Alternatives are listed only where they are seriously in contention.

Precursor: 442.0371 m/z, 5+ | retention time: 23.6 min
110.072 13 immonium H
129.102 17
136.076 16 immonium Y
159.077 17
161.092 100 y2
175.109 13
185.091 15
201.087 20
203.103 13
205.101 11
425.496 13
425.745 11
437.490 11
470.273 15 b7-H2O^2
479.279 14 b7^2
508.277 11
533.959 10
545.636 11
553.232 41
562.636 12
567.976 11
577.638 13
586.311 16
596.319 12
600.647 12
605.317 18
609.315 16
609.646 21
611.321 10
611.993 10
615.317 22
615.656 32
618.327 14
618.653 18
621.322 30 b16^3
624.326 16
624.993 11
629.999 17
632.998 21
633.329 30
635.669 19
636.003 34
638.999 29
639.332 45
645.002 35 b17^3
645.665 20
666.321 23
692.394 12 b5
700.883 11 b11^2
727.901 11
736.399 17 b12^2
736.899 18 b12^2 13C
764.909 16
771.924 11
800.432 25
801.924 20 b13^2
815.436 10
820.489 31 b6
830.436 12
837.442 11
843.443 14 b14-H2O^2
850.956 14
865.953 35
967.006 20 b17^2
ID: RLKMYKHSNNKAMTTGAIAA (good)
PTMs: none; Elemental formula: C94H160N30O27S2; Calculated mass: 2205.1511 Da; From protein: Proteasome subunit beta type-1 (PSMB1, P20618); Protein's organism: Homo sapiens; Residues whose order the peaks leave open: R1-Y5, S8-K11, T14-G16

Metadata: The study covers Escherichia coli and Homo sapiens. The peptides were analyzed without enzymatic digestion. Fragment spectra were generated by HCD and measured on Orbitrap Exploris 480.